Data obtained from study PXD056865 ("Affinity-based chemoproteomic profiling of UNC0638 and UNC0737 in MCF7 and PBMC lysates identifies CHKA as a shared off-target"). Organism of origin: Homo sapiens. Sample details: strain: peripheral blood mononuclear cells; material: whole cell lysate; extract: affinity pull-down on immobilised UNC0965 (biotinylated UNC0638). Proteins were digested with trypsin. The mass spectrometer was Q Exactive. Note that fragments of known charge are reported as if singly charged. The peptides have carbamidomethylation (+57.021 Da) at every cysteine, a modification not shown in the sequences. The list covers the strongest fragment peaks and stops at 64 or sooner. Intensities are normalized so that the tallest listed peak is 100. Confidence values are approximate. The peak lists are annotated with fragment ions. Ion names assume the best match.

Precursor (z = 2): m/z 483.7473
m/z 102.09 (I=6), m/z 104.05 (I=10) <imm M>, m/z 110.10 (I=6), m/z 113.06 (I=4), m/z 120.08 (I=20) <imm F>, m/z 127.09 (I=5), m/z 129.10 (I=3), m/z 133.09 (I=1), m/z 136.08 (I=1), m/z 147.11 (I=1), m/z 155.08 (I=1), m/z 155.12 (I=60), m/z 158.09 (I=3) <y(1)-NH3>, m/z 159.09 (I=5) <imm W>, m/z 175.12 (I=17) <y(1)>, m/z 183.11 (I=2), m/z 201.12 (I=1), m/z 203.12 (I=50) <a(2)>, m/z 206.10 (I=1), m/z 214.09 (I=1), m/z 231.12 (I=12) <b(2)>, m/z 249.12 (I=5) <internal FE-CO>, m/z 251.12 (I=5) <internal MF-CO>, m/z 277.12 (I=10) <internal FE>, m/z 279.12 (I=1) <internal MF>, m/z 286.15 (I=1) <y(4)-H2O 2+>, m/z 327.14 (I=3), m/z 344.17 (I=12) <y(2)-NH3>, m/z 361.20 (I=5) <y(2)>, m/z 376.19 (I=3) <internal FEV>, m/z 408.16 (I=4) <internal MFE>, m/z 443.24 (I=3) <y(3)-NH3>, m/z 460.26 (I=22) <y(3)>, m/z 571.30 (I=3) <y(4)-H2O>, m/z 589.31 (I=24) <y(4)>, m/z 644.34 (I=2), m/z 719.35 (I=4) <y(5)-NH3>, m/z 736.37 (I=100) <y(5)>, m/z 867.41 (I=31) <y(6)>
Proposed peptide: VMFEVWR
Estimated probability: 0.99
Mods: none; Molecular formula: C46H67N11O10S; Cleavages seen: 6 of 6; From protein: Nuclear cap-binding protein subunit 1 (NCBP1, Q09161); Organism: Homo sapiens; Measured neutral mass: 965.480 Da